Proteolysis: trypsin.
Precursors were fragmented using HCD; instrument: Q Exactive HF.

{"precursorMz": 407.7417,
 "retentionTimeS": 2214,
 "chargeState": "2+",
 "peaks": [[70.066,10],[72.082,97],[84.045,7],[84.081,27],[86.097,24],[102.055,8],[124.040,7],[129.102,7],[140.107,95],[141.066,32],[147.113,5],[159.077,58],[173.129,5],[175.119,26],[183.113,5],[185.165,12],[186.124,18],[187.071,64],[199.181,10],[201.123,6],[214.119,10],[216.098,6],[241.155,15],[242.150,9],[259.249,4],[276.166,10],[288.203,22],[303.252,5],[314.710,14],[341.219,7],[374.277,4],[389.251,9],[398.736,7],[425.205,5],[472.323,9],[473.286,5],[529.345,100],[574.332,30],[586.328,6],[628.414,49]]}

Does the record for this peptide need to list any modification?
Yep: propionylation on K5.

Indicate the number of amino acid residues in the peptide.
The peptide has 7 residues.

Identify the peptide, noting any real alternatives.
1) GEVGK(prop)LR (prob. 0.90)

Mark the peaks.
y4 (529.345) | imm. V (72.082) | b2 (187.071) | a2 (159.077) | y5 (628.414) | y1 (175.119) | imm. L/I (86.097) | y2 (288.203) | y5++ (314.710) | int(GK(prop)) (242.150) | y3 (472.323) | imm. E (102.055) | p-H2O++ (398.736) | int(VGK(prop)) (341.219) | imm. E-H2O (84.045)

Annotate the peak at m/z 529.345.
m/z 529.345 is assigned as y4, that is, the last 4 residues (GKLR), charge 1+.